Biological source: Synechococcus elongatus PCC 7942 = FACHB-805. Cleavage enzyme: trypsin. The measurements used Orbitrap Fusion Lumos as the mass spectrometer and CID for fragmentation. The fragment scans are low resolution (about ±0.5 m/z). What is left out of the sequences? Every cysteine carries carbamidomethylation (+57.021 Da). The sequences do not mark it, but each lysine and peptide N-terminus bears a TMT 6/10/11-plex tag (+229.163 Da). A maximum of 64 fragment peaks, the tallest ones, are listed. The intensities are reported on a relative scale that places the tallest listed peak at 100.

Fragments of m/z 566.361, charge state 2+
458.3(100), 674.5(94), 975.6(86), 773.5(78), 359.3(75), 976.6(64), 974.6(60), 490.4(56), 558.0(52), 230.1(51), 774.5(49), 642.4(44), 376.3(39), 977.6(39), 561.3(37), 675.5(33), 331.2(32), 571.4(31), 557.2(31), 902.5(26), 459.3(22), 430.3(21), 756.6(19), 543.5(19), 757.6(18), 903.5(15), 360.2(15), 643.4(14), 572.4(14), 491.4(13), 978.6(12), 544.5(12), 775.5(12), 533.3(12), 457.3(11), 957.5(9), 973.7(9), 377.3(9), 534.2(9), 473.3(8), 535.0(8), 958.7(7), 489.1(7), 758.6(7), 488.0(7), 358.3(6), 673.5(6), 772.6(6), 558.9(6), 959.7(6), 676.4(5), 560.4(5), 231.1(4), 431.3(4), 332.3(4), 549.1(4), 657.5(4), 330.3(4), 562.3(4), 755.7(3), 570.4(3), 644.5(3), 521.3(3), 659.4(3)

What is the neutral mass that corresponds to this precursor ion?
The value is 1130.707 Da, the product of (m/z − 1.00728) and 2.

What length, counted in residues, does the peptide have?
7 residues.

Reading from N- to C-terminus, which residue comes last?
It is lysine (K).

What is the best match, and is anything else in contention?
{"GAVDAIK": 0.98}

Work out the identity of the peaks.
a2: 330.3
y1: 376.3
y1 M+1: 377.3
b3: 457.3
y3-NH3: 543.5
prec-H2O^2+: 557.2
y3: 560.4
y4-H2O: 657.5
y4: 675.5
y4 M+1: 676.4
b6: 756.6
y5: 774.5
y5 M+1: 775.5

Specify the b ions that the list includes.
b3 and b6.

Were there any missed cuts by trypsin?
None were missed.

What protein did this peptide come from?
Potassium-transporting ATPase ATP-binding subunit (kdpB, Q31MM0), residues 412 to 418.

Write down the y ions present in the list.
y1, y3, y4 and y5.